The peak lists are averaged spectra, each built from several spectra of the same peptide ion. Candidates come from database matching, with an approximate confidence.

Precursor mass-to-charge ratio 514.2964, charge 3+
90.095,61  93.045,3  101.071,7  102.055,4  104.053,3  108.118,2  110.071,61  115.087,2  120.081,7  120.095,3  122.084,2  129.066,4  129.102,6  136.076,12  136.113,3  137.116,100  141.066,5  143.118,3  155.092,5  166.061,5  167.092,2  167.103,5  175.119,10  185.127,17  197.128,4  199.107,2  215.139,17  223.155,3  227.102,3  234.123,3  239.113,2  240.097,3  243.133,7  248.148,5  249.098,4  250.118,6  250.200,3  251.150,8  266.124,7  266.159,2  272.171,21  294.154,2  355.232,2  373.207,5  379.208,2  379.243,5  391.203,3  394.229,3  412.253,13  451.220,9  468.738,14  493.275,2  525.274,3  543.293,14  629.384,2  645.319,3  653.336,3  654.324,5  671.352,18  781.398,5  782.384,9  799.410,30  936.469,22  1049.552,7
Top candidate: LK[Label:13C(6)15N(2)]EIIHQQMGGLR[Label:13C(6)15N(4)]
Assignment confidence: 99%
Other contenders: none
Mods: a heavy SILAC label on K2 and a heavy SILAC label on R13 | Formula: C54[13C]12H115N15[15N]6O18S | Bond coverage: 10 of 12 | Stretches of unproven order: L1-K2, G11-L12
Annotation: 110.071 imm(H), 799.410 y7+, 936.469 y8+, 671.352 y6+, 185.127 y1+, 468.738 y8++, 543.293 y5+, 412.253 y4+, 782.384 y7-NH3+, 101.071 imm(Q), 1049.552 y9+, 379.243 b3+, 654.324 y6-NH3+, 102.055 imm(E), 250.200 b2+, 525.274 y9++, 104.053 imm(M), 493.275 internal EIIH, 379.208 internal IHQ, 355.232 y3+

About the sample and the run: The specimen is from Escherichia coli. Note that fragmentation was by HCD.